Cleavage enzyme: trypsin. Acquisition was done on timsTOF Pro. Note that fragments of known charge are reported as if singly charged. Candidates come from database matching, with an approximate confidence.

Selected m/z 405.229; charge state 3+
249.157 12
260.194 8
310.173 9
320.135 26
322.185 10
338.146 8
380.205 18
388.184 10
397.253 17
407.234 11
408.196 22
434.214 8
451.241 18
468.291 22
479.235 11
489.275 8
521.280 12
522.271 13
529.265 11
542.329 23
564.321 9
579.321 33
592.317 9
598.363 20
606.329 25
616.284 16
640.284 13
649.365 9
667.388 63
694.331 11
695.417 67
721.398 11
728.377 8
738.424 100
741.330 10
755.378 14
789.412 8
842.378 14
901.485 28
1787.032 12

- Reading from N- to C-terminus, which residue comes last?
  Lysine, written K.

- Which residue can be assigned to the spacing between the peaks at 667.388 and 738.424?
  The difference is 71.036, which corresponds to alanine (A), residue mass 71.037.

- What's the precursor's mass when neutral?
  Evaluating 3 × (m/z − 1.00728) gives 1212.665 Da.

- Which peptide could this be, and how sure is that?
  AQLYAAQAHLK
Certainty: 99%
Not ruled out: none close

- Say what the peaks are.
  260.194 (y2); 397.253 (y3); 468.291 (y4); 667.388 (y6); 738.424 (y7); 901.485 (y8); 451.241 (y8^2); 579.321 (y5-NH3); 721.398 (y7-NH3); 728.377 (b7-H2O); 322.185 (int. AHL); 408.196 (int. AQAH)

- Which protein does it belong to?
  Nuclear autoantigenic sperm protein (Nasp, Q99MD9), residues 523 to 533.

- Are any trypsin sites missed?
  The peptide contains none.